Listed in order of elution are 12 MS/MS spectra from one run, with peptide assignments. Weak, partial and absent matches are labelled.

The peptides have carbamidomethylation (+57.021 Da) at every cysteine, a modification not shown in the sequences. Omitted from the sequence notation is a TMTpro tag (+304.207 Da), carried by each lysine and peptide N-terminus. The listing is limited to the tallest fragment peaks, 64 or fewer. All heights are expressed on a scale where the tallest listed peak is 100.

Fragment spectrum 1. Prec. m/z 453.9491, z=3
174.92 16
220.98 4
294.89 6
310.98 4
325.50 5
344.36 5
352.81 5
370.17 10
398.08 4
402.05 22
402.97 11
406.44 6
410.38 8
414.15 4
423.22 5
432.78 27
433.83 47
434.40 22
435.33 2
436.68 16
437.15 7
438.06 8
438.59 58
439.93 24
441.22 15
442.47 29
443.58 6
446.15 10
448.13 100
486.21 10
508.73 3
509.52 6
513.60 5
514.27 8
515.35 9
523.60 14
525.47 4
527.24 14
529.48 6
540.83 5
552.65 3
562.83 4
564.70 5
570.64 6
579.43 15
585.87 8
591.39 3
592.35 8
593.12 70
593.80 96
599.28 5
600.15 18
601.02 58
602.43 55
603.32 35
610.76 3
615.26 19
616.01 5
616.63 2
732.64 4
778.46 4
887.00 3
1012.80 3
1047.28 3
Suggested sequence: no confident match

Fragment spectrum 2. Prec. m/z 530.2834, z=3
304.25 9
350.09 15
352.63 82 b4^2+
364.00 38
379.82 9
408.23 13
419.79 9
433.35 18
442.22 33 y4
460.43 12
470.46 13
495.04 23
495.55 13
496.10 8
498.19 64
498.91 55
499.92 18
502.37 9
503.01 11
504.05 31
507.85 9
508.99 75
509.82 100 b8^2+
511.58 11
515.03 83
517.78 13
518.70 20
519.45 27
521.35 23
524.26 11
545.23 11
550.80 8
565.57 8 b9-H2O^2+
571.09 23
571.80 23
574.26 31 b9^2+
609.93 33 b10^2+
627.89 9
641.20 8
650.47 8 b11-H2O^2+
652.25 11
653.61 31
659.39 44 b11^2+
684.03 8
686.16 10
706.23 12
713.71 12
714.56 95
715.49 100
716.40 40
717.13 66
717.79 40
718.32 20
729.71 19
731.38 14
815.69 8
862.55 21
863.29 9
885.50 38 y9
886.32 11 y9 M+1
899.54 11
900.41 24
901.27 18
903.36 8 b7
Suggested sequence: ARGDAGADEAVPR (0.30)

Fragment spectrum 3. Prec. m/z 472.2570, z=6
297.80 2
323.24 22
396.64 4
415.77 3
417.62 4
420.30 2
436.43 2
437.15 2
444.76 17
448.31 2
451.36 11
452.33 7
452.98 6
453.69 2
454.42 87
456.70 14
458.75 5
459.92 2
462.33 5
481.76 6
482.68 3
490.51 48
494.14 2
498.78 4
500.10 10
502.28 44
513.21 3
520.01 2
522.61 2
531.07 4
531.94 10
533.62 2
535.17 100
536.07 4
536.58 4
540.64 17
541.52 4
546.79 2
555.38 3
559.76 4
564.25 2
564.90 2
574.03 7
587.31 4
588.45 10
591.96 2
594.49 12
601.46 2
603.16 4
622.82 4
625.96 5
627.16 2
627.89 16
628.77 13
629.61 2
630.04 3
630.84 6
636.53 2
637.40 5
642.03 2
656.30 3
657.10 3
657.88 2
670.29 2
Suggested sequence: unknown

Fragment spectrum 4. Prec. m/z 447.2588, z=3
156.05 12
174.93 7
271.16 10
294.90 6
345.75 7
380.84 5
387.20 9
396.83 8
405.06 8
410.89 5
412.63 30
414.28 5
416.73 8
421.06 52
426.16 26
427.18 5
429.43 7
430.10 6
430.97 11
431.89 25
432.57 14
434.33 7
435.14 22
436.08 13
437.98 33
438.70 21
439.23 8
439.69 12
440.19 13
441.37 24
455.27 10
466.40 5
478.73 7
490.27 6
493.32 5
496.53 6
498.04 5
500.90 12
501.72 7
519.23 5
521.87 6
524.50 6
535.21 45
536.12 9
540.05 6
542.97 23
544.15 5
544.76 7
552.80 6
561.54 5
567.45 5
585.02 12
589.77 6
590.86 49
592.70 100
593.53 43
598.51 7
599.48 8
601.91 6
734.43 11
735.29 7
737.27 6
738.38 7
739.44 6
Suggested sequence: unknown

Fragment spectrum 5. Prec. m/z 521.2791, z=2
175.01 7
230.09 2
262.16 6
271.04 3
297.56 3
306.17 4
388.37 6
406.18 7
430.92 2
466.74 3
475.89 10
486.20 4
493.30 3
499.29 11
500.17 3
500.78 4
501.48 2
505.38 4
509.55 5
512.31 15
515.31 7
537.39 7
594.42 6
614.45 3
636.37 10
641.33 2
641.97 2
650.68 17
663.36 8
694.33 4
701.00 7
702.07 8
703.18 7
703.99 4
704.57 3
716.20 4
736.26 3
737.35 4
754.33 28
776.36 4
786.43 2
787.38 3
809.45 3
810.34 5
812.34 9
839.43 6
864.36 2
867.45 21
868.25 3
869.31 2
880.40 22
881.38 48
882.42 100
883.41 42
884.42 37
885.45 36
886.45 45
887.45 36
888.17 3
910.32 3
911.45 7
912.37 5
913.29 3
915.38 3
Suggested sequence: no confident match

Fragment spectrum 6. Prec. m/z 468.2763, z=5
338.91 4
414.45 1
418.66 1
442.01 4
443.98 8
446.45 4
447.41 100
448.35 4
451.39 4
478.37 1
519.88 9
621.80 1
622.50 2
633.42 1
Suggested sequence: unassigned

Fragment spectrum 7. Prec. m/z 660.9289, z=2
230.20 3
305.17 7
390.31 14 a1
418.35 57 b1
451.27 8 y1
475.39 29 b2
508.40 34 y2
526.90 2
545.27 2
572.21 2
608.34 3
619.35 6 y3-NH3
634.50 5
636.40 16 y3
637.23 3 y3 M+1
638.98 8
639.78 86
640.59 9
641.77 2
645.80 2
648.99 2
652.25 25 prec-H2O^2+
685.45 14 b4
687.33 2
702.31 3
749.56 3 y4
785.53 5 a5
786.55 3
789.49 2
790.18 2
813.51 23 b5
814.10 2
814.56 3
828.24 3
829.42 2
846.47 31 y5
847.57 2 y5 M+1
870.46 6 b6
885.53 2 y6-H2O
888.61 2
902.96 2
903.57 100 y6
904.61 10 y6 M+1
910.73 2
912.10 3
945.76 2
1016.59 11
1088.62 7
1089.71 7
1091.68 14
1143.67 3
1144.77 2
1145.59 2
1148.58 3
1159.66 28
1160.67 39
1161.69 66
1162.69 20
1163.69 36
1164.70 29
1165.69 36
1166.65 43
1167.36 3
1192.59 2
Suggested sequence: LGPLQGK (0.99)
PTMs: only the fixed ones
Calculated mass: 1319.8422 Da
Cleavages seen: 6 of 6

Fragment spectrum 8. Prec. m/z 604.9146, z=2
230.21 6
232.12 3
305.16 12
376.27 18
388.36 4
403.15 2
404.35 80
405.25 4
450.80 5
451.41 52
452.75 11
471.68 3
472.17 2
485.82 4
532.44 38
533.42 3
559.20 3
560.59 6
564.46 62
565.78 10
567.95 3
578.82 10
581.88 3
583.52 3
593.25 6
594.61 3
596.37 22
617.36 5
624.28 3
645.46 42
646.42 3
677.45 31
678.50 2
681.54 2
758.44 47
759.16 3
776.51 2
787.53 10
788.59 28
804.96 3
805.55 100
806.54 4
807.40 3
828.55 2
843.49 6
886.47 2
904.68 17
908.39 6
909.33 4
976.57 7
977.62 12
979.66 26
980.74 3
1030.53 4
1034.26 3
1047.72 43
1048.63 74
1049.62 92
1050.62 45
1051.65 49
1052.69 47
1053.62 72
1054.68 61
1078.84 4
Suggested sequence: no peptide assigned

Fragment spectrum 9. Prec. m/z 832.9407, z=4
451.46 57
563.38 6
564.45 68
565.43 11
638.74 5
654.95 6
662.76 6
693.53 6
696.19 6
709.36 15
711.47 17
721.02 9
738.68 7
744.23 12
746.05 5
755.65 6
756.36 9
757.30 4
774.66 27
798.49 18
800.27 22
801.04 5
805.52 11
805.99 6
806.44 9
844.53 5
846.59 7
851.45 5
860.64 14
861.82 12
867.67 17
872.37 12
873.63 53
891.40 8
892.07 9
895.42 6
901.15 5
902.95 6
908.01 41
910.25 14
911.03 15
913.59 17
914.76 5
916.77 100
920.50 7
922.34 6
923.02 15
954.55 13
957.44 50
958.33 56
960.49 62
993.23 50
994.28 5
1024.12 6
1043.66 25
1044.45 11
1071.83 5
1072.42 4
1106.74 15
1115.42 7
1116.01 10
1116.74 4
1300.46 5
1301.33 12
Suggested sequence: not identified

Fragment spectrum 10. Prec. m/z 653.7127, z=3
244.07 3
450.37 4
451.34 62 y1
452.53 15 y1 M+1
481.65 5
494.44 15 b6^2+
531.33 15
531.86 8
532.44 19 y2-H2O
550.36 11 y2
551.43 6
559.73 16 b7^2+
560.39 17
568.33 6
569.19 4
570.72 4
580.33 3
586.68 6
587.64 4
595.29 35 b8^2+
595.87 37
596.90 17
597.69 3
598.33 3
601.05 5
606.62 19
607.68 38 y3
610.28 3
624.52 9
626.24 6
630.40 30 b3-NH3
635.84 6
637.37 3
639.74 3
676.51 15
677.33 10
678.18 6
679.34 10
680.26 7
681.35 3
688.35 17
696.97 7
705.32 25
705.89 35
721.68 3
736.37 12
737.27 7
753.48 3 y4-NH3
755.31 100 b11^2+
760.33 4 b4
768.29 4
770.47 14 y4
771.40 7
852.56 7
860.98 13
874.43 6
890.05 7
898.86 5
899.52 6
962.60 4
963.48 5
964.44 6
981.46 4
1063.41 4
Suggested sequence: LDNLLNMAYGVK (0.95)
PTMs: only the fixed ones
Calculated mass: 1958.1156 Da
Cleavages seen: 7 of 11

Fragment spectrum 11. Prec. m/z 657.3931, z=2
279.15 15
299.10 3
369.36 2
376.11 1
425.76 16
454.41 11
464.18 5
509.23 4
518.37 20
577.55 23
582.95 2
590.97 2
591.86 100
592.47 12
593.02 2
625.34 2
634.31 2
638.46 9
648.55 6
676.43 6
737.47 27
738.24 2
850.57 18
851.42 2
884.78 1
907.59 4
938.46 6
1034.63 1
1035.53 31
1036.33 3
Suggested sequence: not identified

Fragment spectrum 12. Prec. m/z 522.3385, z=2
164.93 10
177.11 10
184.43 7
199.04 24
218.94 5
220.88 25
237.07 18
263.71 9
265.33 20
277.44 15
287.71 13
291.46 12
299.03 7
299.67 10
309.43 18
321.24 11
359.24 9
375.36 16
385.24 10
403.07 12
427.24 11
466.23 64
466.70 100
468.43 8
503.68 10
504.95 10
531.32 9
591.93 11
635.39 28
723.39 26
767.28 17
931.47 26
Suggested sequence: unknown

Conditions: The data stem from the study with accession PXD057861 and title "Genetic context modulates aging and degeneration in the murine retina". The sample was taken from Mus musculus. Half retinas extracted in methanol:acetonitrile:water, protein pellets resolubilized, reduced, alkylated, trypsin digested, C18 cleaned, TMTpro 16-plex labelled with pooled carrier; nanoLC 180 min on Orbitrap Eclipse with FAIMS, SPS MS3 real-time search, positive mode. The sample: material: retina; mixed conditions: nine mouse strains at 4, 12 and 18 months, both sexes, plus pooled carrier channel. Cleavage enzyme: trypsin. Acquisition: CID on Orbitrap Eclipse. Expect fragment mass errors of up to 0.5 m/z.